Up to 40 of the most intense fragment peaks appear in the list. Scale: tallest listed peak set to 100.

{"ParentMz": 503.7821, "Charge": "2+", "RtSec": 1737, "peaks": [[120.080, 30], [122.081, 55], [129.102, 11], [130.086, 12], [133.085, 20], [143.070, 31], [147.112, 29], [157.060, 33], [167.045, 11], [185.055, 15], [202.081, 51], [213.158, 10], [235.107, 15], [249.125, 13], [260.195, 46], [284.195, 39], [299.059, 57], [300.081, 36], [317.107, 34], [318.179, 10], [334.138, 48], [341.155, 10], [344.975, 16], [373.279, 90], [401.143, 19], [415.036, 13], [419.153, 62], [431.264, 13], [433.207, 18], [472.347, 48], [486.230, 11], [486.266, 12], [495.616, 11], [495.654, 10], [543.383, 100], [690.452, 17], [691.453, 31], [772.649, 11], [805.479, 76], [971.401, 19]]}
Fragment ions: 147.11 (y1), 260.20 (y2), 373.28 (y3), 472.35 (y4), 543.38 (y5), 690.45 (y6), 805.48 (y7), 202.08 (b2), 317.11 (b3), 129.10 (y1-H2O), 130.09 (y1-NH3), 185.06 (b2-NH3), 300.08 (b3-NH3), 213.16 (int(VL)), 284.20 (int(AVL)), 318.18 (int(FAV)), 334.14 (int(DFA)), 431.26 (int(FAVL)), 433.21 (int(DFAV)), 120.08 (F immonium)
ID: SNDFAVLLK, 99%
Molecular formula: C46H75N11O14
Error: +0.1 ppm
Explained intensity: 61%
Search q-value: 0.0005
Precursor neutral mass: 1005.550 Da
Order not shown by the fragments: S1-N2

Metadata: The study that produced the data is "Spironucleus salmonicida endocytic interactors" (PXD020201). In terms of species, the sample is from Spironucleus salmonicida. Conditions of this sample: extract: native anti-HA co-immunoprecipitation eluate. The digest was prepared with trypsin. Instrument: Orbitrap Fusion Lumos.